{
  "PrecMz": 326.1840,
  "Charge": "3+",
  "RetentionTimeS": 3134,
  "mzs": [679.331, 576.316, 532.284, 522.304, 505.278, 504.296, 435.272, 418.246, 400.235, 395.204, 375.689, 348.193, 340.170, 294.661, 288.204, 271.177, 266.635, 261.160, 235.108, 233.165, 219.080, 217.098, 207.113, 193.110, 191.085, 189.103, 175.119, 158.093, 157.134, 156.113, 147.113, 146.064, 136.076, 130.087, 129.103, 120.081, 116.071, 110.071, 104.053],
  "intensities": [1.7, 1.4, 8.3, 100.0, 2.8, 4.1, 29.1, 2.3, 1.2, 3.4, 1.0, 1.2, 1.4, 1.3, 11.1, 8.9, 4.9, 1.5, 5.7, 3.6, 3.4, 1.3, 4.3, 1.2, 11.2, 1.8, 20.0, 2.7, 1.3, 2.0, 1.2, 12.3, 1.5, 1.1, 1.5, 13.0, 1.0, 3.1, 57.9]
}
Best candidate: ILAFHGYR, 99%
Mods: none
Chemical formula: C47H69N13O10
Theoretical neutral mass: 975.5290 Da
Precursor mass error: +1.2 ppm
Share of listed intensity explained: 16%
Cleavages seen: 5 of 7
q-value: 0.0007
Stretches of unproven order: G6-Y7
Assignments: 175.119 [y1] | 395.204 [y3] | 266.635 [y4 2+] | 679.331 [y5] | 340.170 [y5 2+] | 375.689 [y6 2+] | 158.093 [y1-NH3] | 110.071 [immonium H] | 120.081 [immonium F] | 136.076 [immonium Y]

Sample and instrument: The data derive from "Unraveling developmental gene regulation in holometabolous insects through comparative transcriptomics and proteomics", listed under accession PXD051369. The sample analysed here came from Bombyx mori. Sample details: material: whole animal; time: pupa, day 3 post-pupation; stage: pupa. Proteolysis was carried out with trypsin. MS/MS on Orbitrap Exploris 480, fragmentation by HCD.